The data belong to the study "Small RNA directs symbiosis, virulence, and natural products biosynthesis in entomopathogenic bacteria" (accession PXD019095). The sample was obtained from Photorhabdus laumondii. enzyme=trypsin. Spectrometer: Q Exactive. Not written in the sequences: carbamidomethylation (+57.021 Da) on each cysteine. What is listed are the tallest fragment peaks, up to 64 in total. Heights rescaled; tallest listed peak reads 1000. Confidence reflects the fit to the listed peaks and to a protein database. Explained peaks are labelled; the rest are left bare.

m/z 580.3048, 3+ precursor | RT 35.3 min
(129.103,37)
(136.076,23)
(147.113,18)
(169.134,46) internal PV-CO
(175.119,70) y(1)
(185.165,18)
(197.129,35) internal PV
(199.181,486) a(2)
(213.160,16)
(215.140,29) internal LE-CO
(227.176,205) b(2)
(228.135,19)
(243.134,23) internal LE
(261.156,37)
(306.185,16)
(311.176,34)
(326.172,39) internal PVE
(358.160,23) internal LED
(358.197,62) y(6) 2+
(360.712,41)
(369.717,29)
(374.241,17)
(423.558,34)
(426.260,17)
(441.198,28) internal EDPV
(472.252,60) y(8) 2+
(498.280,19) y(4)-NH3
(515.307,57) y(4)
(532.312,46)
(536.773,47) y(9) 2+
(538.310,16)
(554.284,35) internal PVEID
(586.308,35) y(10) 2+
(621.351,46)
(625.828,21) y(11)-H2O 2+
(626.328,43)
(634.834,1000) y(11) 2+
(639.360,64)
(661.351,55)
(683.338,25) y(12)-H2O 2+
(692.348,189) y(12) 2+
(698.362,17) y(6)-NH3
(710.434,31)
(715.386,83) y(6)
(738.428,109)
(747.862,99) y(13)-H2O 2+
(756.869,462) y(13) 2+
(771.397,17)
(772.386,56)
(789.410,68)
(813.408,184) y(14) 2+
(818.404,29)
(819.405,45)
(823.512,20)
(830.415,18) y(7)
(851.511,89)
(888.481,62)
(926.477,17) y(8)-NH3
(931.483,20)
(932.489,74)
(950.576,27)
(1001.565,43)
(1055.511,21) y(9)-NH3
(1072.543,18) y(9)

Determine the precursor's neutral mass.
1737.893 Da, found by subtracting 1.00728 from the m/z and multiplying the difference by 3.

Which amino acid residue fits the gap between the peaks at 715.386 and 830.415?
Measured gap 115.029 versus residue mass 115.027: a match to aspartate (D).

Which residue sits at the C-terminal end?
R (arginine).

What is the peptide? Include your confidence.
LLEDPVEIDAEPSRR
Est. probability: 99%
Alternative assignments: none
Likely co-fragmented peptide: GRGPVATVLVQEGTLNK (3+, m/z 580.33): y(1) = 147.113 | y(2) = 261.156 | y(3) = 374.241 | y(5) = 532.312 | b(6) = 538.310 | b(7) = 639.360 | y(6) = 661.351 | b(8) = 738.428 | y(7) = 789.410 | b(9) = 851.511 | y(8) = 888.481 | b(10) = 950.576 | y(9) = 1001.565